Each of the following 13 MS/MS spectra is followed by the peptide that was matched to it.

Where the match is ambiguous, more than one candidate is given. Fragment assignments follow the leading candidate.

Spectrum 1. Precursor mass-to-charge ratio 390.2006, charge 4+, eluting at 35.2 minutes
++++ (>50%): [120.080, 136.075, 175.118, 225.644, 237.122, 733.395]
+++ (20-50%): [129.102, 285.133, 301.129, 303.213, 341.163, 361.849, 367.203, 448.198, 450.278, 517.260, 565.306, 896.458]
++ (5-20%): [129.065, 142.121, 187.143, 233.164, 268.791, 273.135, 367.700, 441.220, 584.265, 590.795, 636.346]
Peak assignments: y1 175.118, y2 303.213, y3 450.278, y3 2+ 225.644, y4 565.306, y5 636.346, y6 733.395, y6 2+ 367.203, y7 896.458, y8 2+ 517.260, y9 2+ 590.795, a2 187.143, internal-HY-CO 273.135, internal-FH 285.133, internal-HY 301.129, internal-YFH 448.198, imm F 120.080, imm Y 136.075
Best hit: ITYFHYPADFKR
Confidence in the match: 99%
Could also be: none in contention
Modifications: none | Elemental formula: C76H104N18O18 | Explained intensity: 73% | Bond coverage: 9 of 11

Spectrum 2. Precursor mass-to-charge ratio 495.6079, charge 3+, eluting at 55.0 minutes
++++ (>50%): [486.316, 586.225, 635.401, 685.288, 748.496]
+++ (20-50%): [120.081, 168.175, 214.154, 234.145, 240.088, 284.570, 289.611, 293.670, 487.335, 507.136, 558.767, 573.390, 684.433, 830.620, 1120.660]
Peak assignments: y2 234.145, y5 573.390, b5 586.225, b6 685.288, y6-NH3 684.433, imm F 120.081
Best hit: GDHFEVVQLLLSK
Confidence in the match: 90%
Could also be: none in contention
Modifications: none | Elemental formula: C68H109N17O20 | Explained intensity: 38% | Bond coverage: 4 of 12

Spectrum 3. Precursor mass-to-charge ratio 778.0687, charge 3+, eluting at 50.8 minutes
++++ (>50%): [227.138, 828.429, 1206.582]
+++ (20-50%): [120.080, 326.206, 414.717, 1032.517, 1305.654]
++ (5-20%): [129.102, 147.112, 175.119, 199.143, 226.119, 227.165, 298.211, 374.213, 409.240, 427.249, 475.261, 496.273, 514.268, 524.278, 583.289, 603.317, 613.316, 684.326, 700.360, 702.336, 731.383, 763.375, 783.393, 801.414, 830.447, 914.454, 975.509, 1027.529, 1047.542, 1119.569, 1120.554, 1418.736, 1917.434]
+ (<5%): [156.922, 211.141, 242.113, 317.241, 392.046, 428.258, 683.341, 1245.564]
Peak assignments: y1 175.119, y3 374.213, y4 475.261, y5 603.317, y6 731.383, y7 828.429, y7 2+ 414.717, y9 1032.517, y11 1206.582, y12 1305.654, y13 1418.736, b2 227.138, b3 326.206, b4 427.249, b9 914.454, b10 1027.529, b4-H2O 409.240, b5-H2O 496.273, a2 199.143, a3 298.211, internal-PQ 226.119, imm F 120.080
Best hit: (+42.01)-ALVTSSGQQLVSSGFPQQTAQR
Confidence in the match: 99%
Could also be: none in contention
Modifications: acetylation on the N-terminus | Elemental formula: C99H162N30O35 | Explained intensity: 74% | Bond coverage: 13 of 21

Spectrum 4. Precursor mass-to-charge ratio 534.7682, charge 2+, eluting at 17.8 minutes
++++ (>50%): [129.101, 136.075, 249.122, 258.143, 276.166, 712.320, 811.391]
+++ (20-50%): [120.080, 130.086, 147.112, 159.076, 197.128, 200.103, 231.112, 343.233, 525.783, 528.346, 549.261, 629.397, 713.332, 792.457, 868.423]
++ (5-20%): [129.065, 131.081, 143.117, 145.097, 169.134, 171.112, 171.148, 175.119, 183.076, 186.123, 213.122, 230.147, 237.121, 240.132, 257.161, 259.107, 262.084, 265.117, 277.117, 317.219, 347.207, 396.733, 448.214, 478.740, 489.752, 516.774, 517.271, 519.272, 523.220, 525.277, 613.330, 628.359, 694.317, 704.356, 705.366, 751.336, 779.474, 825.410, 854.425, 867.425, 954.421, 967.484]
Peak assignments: y1 175.119, y2 276.166, y4 448.214, y5 549.261, y6 712.320, y7 811.391, y9 967.484, b2 159.076, b3 258.143, y6-H2O 694.317, b3-H2O 240.132, a2 131.081, a3 230.147, imm Y 136.075
Best hit: TGVVYTGDTR
Confidence in the match: 99%
Could also be: none in contention
Modifications: none | Elemental formula: C45H73N13O17 | Explained intensity: 36% | Bond coverage: 8 of 9

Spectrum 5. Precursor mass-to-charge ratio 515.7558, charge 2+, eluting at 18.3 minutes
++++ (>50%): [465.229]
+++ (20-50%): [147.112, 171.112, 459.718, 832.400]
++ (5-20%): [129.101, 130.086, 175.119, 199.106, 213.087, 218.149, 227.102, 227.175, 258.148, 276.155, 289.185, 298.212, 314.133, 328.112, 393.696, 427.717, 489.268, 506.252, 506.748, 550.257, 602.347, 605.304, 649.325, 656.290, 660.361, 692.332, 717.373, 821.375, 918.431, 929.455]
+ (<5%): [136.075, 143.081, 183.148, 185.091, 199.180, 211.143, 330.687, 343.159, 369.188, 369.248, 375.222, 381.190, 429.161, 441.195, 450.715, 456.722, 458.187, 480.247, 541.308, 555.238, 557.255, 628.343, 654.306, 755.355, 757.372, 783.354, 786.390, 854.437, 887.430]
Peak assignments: y1 147.112, y2 276.155, y3 375.222, y4 489.268, y5 602.347, y6 717.373, y7 832.400, y8 929.455, y8 2+ 465.229, b2 199.106, b3 314.133, b4 429.161, b6 656.290, b7 755.355, y1-H2O 129.101, y1-NH3 130.086, y8-NH3 2+ 456.722, a2 171.112, precursor-H2O 2+ 506.748, internal-PD-CO 185.091, internal-PD 213.087, internal-PDD 328.112, internal-DIN 343.159, internal-PDDI 441.195, internal-DDIN 458.187, internal-PDDIN 555.238, internal-PDDINV 654.306
Best hit: TPDDINVEK
Confidence in the match: 99%
Could also be: none in contention
Modifications: none | Elemental formula: C43H71N11O18 | Explained intensity: 58% | Bond coverage: 8 of 8

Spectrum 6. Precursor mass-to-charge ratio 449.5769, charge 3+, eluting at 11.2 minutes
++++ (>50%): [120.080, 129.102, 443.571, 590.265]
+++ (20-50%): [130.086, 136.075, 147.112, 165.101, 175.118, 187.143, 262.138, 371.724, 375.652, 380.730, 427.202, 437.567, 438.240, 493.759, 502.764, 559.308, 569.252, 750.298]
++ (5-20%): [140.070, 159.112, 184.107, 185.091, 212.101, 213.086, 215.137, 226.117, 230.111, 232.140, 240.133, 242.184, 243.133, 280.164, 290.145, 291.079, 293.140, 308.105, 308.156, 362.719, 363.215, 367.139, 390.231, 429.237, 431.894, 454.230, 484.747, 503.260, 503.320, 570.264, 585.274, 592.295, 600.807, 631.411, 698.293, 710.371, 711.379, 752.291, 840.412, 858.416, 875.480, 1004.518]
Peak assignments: y1 147.112, y2 262.138, y3 390.231, y4 503.320, y5 631.411, y6 2+ 380.730, y7 875.480, y7 2+ 438.240, y8 1004.518, y8 2+ 502.764, y9 2+ 559.308, b2 230.111, b10 2+ 600.807, y1-H2O 129.102, y1-NH3 130.086, y6-H2O 2+ 371.724, y7-H2O 2+ 429.237, y8-H2O 2+ 493.759, b2-H2O 212.101, b2-NH3 213.086, b4-H2O 454.230, b5-H2O 569.252, b6-H2O 698.293, b10-NH3 2+ 592.295, precursor-H2O 3+ 443.571, internal-TI-CO 187.143, internal-TI 215.137, internal-KL 242.184, internal-IE 243.133
Best hit: QTIEDEKLKDK
Confidence in the match: 99%
Could also be: none in contention
Modifications: none | Elemental formula: C57H99N15O22 | Explained intensity: 54% | Bond coverage: 9 of 10

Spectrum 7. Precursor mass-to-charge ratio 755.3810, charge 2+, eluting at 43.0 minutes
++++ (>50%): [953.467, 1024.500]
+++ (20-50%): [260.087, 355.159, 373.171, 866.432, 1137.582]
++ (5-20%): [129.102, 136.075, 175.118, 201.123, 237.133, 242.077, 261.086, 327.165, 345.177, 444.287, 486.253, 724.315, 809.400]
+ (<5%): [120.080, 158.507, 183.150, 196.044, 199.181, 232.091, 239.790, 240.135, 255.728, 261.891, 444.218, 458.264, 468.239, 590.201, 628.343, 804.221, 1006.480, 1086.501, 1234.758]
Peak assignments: y1 175.118, y4 444.287, y8 866.432, y9 953.467, y10 1024.500, y11 1137.582, b3 260.087, b4 373.171, b5 486.253, y10-H2O 1006.480, b3-H2O 242.077, b4-H2O 355.159, b5-H2O 468.239, a3 232.091, a4 345.177, internal-SL 201.123, imm Y 136.075
Best hit: DGSLIASGSYDGLVR
Confidence in the match: 99%
Could also be: none in contention
Modifications: none | Elemental formula: C64H104N18O24 | Explained intensity: 80% | Bond coverage: 7 of 14

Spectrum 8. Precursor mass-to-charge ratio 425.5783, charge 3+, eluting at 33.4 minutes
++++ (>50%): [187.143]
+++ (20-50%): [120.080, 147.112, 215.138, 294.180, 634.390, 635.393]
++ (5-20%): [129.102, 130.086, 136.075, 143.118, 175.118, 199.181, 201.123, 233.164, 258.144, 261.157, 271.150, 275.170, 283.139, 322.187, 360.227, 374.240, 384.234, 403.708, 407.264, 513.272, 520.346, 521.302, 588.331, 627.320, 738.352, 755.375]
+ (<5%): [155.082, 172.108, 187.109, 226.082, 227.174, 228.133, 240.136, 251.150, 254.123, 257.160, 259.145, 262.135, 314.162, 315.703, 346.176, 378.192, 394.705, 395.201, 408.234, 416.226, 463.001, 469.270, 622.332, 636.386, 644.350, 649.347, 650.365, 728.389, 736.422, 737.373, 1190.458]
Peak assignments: y1 147.112, y2 294.180, y3 407.264, y4 520.346, b2 271.150, b3 384.234, b4 513.272, b5 627.320, b5 2+ 314.162, b6 755.375, b6 2+ 378.192, y1-H2O 129.102, y1-NH3 130.086, b2-NH3 254.123, b6-H2O 737.373, b6-NH3 738.352, internal-LIF 374.240, imm F 120.080
Best hit: NRLENQLIFK
Confidence in the match: 99%
Could also be: none in contention
Modifications: none | Elemental formula: C57H95N17O16 | Explained intensity: 32% | Bond coverage: 8 of 9

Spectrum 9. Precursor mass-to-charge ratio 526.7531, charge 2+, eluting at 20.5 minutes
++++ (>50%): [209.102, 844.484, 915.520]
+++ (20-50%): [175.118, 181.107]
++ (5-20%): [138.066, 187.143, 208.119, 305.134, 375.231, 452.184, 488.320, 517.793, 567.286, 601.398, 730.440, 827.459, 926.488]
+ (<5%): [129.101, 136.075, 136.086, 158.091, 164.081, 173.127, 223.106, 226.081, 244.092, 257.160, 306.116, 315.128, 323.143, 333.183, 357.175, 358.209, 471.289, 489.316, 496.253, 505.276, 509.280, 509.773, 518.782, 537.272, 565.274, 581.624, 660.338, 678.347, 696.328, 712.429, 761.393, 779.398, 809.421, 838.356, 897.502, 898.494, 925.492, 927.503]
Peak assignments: y1 175.118, y3 333.183, y4 496.253, y5 567.286, y6 696.328, b2 244.092, b3 357.175, y1-NH3 158.091, b2-H2O 226.081, imm Y 136.075
Best hit: QDIEAYASR
Confidence in the match: 90%
Could also be: none in contention
Modifications: none | Elemental formula: C44H69N13O17 | Explained intensity: 9% | Bond coverage: 6 of 8

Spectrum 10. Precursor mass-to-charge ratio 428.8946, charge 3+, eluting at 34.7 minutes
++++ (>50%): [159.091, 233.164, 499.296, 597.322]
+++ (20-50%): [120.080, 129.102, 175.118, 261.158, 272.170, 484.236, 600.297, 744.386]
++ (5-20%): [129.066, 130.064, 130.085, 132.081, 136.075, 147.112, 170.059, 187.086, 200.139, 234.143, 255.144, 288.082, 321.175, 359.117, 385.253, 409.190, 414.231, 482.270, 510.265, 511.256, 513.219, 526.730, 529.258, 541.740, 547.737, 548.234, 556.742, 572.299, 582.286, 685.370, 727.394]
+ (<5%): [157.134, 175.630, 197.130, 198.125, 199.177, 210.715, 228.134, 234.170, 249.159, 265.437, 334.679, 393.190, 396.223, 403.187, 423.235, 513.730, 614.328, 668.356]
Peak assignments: y1 175.118, y2 272.170, y3 385.253, y4 499.296, y5 685.370, b4 414.231, b5 529.258, b6 600.297, y2-NH3 255.144, y4-NH3 482.270, y5-NH3 2+ 334.679, y9-NH3 2+ 513.730, b4-H2O 396.223, b6-H2O 582.286, a6 572.299, internal-GDD 288.082, internal-GDDA 359.117, imm W 159.091
Best hit: KIGDDAWNLPR
Confidence in the match: 99%
Could also be: none in contention
Modifications: none | Elemental formula: C57H89N17O17 | Explained intensity: 40% | Bond coverage: 7 of 10

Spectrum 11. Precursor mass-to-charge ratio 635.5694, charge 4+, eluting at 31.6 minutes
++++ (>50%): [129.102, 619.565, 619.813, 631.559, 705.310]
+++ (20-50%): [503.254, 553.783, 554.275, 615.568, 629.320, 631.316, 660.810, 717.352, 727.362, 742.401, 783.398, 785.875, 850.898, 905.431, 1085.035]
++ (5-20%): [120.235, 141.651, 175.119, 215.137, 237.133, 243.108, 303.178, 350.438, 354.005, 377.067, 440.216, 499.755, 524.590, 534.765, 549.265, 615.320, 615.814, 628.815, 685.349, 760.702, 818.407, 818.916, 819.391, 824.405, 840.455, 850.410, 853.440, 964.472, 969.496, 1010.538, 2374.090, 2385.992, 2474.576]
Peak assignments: y1 175.119, y10 2+ 660.810, y11 2+ 717.352, y12 2+ 785.875, y13 2+ 850.410, y17 2+ 1085.035, b6 727.362, b7 840.455, b8 969.496, b9 2+ 553.783, y10-CH4SO 2+ 628.815, y13-CH4SO 2+ 818.407, precursor-CH4SO 4+ 619.565, precursor-NH3 4+ 631.316, precursor-CH4SO 4+ iso1 619.813, y13-CH4SO 2+ iso1 818.916
Best hit: KNQELNIEHIDEEM(+15.99)RLEQVR
Confidence in the match: 90%
Could also be: none in contention
Modifications: oxidation on M14 | Elemental formula: C105H175N33O38S | Explained intensity: 38% | Bond coverage: 7 of 19

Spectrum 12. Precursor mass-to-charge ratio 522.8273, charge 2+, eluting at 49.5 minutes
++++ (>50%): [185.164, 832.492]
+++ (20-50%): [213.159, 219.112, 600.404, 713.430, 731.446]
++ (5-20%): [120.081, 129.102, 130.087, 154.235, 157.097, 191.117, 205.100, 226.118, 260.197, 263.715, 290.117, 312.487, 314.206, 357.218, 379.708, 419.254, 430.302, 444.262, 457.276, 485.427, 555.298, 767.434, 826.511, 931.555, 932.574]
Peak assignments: y2 260.197, y4 430.302, y6 600.404, y7 731.446, y8 832.492, y9 931.555, b2 213.159, b3 314.206, y1-H2O 129.102, y1-NH3 130.087, y9-H2O 2+ 457.276, a2 185.164, internal-TMG 290.117
Best hit: IVTMGIGILK
Confidence in the match: 99%
Could also be: none in contention
Modifications: none | Elemental formula: C48H89N11O12S | Explained intensity: 66% | Bond coverage: 6 of 9

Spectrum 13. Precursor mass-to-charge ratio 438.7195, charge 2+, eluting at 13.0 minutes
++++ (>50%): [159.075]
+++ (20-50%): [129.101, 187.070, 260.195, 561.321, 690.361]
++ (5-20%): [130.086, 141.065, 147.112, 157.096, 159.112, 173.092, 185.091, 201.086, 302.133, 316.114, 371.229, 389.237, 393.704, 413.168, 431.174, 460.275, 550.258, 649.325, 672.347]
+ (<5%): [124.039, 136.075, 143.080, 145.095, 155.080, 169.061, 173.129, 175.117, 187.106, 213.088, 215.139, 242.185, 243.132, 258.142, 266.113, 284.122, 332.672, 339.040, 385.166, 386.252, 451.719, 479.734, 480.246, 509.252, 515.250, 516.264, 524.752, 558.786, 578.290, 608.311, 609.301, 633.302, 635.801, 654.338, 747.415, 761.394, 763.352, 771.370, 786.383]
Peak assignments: y1 147.112, y2 260.195, y3 389.237, y4 460.275, y5 561.321, y6 690.361, y7 761.394, b2 187.070, b3 316.114, y1-H2O 129.101, y1-NH3 130.086, y2-H2O 242.185, y3-H2O 371.229, y6-H2O 672.347, b2-H2O 169.061, a2 159.075, internal-TA-CO 145.095, internal-TA-H2O 155.080, internal-TA 173.092, internal-AE 201.086, internal-EI-CO 215.139, internal-EI 243.132, internal-AET-H2O 284.122, internal-AET 302.133, internal-ETAE 431.174
Best hit: DAETAEIK
Confidence in the match: 99%
Could also be: none in contention
Modifications: none | Elemental formula: C36H61N9O16 | Explained intensity: 72% | Bond coverage: 7 of 7

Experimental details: The sample was obtained from Caenorhabditis elegans. Experimental condition: material: embryos; treatment: heat stress (26 °C); extract: GFP-Trap immunoprecipitation. Protease for the digest: trypsin. Precursors were fragmented using HCD; instrument: Orbitrap Exploris 480.